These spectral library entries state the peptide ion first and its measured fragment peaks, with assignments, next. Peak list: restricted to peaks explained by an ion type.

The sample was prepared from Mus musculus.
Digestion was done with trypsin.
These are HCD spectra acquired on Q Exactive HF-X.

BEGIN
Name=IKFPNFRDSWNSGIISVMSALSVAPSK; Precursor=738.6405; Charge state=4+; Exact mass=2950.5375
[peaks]
104.0531=35 = M immonium
120.0810=44 = F immonium
129.1026=55 = y1-H2O
147.1131=26 = y1
169.0975=21 = int(AP)
173.1292=35 = int(IS-CO)
201.1239=25 = int(IS)
242.1863=21 = b2
331.1975=100 = y3
402.2359=48 = y4
501.3033=29 = y5
588.3347=71 = y6
694.3513=45 = b11-H2O++
701.4210=47 = y7
766.3694=15 = b13-H2O++
772.4511=18 = y8
775.3770=56 = b13++
831.9210=64 = b14++
859.4924=60 = y9
888.4627=18 = b15++
888.9611=34 = b15++ 13C
922.9709=52 = b16-H2O++
931.9748=39 = b16++
972.5093=27 = y10-H2O
981.5137=28 = b17++
990.5137=46 = y10
1081.5432=14 = b19-H2O++
1090.5510=16 = b19++
END
Assignment confidence: confident, 99%

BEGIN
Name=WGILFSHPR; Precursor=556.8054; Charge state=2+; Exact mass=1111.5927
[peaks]
120.0811=13 = F immonium
159.0919=65 = W immonium
244.1084=93 = b2
272.1719=36 = y2
357.1922=36 = b3
378.7112=9 = y6++
409.2323=11 = y3
463.7625=11 = y8++
496.2639=37 = y4
548.2910=79 = parent-NH3++
643.3295=87 = y5
756.4161=100 = y6
869.4974=20 = y7
926.5226=51 = y8
END
Assignment confidence: confident, 99%

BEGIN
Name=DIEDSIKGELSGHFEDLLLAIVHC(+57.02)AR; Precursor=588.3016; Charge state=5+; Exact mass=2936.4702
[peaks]
110.0717=8 = H immonium
201.1236=100 = a2
229.1187=13 = b2
272.1264=8 = y4++
314.0990=2 = int(EDS-H2O)
321.6609=6 = y5++
332.1078=3 = int(EDS)
358.1614=2 = b3
378.2022=4 = y6++
406.1874=7 = y3
413.7210=6 = y7++
470.2645=4 = y8++
543.2464=23 = y4
565.3000=2 = y14+++
613.3196=2 = y16+++
642.3150=19 = y5
651.0110=2 = y17+++
705.3829=3 = y12++
713.0368=5 = y19+++
755.3987=9 = y6
764.8632=3 = b14++
778.9192=5 = y13++
820.3885=3 = b15-H2O++
826.4348=11 = y7
829.3918=9 = b15++
939.5185=5 = y8
END
Assignment confidence: confident, 99%

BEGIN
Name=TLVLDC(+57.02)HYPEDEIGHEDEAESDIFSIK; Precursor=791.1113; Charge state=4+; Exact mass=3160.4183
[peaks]
102.0556=2 = E immonium
110.0718=4 = H immonium
120.0812=3 = F immonium
129.1023=3 = y1-H2O
130.0865=2 = y1-NH3
136.0761=3 = Y immonium
147.1129=5 = y1
185.1651=6 = int(LV-CO)
187.1443=100 = a2
213.1603=3 = int(LV)
215.1394=53 = b2
260.1969=3 = y2
298.0977=2 = int(C(+57.02)H)
314.2081=9 = b3
347.2292=5 = y3
413.1239=2 = int(DC(+57.02)H)
494.2980=5 = y4
526.2084=3 = int(LDC(+57.02)H)
576.1884=3 = int(DC(+57.02)HY)
607.3816=6 = y5
760.3481=7 = y13++
788.8614=4 = y14++
809.4416=5 = y7
845.4030=3 = y15++
874.0515=5 = y22+++
912.3895=8 = y23+++
938.4876=4 = y8
950.0813=19 = y24+++
967.4390=3 = y17++
983.1058=35 = y25+++
1009.5211=3 = y9
1080.4905=20 = y19++
1138.5629=2 = y10
1162.0182=7 = y20++
1253.5901=4 = y11
1382.6385=4 = y12
END
Assignment confidence: confident, 99%